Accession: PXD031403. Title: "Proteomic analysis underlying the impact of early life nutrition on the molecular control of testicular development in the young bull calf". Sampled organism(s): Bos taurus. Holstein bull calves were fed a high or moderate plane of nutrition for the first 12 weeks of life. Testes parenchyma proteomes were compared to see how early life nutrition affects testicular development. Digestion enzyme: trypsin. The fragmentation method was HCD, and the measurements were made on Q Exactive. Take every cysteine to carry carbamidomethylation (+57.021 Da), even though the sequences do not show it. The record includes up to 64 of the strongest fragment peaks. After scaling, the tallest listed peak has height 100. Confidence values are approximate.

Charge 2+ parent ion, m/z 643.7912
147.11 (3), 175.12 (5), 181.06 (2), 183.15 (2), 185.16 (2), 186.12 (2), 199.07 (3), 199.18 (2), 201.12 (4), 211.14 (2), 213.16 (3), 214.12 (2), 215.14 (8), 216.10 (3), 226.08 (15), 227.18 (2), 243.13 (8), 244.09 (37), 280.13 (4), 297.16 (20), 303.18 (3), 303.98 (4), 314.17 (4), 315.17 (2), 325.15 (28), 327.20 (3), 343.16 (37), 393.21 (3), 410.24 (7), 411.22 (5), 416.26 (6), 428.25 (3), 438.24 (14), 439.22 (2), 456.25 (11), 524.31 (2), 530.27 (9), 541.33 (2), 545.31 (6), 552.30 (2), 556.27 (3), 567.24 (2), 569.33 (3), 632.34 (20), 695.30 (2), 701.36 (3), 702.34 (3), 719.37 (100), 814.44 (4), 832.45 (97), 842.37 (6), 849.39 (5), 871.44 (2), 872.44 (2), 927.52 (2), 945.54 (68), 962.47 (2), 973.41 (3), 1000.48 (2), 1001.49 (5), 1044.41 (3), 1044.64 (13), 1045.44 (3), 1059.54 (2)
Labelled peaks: 147.11 = y1 +K; 567.24 = y5; 695.30 = y6 +Q; 842.37 = y7 +F; 973.41 = y8 +M; 243.13 = b2 +LE; 314.17 = b3 +A; 215.14 = a2
Candidate: LEAMFQDMSSK, probability 90%
Modified residues: none; Formula: C54H87N13O19S2; Monoisotopic mass: 1285.5683 Da; Precursor error: -0.3 ppm; Explained intensity: 6%; Bond coverage: 6 of 10; Taxon: Bos taurus; Order not fixed by the main ion series: L1-E2, D7-S10